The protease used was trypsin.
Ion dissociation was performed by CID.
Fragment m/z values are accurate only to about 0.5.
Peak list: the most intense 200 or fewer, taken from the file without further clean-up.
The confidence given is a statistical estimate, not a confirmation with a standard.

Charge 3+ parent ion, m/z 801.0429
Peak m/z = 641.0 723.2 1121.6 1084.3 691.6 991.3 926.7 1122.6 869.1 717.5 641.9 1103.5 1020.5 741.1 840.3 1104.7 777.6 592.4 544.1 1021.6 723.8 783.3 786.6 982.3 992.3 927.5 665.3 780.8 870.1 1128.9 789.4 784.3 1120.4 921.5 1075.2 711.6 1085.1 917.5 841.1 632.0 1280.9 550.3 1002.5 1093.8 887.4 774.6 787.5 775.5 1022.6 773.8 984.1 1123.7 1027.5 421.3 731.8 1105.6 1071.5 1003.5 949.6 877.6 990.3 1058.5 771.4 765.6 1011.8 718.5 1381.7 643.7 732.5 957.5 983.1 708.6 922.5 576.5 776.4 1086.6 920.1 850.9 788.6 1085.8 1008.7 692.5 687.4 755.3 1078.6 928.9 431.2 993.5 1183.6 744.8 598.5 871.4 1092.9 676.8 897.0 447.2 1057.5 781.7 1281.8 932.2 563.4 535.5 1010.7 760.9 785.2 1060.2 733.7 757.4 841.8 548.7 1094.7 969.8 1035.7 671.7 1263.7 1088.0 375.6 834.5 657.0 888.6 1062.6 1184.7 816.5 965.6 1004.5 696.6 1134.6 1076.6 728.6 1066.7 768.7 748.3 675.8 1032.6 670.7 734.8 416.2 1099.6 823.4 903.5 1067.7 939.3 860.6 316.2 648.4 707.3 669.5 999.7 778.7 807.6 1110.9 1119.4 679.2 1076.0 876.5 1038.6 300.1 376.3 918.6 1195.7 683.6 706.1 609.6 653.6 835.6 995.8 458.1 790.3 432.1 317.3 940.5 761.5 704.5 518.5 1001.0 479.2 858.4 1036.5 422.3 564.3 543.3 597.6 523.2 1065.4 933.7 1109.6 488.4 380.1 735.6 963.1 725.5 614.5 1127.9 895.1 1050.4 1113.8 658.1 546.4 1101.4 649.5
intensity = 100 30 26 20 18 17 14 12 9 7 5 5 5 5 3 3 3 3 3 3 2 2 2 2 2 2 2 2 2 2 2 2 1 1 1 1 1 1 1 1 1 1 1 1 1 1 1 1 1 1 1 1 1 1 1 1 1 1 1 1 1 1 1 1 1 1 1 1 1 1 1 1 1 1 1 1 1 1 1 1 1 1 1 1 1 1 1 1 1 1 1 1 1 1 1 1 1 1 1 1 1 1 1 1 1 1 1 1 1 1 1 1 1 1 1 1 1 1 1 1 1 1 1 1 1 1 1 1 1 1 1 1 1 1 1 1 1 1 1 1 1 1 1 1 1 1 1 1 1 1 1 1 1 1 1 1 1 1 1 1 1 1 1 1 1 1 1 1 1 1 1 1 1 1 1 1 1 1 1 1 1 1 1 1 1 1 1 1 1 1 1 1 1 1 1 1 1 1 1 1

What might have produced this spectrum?
AYWEDGAQVTPPHDTGIMDAVK, 0.99

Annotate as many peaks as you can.
544.1 (y10^2), 592.4 (y11^2), 641.0 (y12^2), 691.6 (y13^2), 723.2 (y20^3), 741.1 (y14^2), 777.6 (y21^3), 840.3 (y16^2), 869.1 (y17^2), 926.7 (y18^2), 991.3 (y19^2), 1020.5 (b9), 1021.6 (b9 M+1), 1084.3 (y20^2), 1103.5 (b10-H2O), 1104.7 (b10-H2O M+1), 1121.6 (b10), 1122.6 (b10 M+1)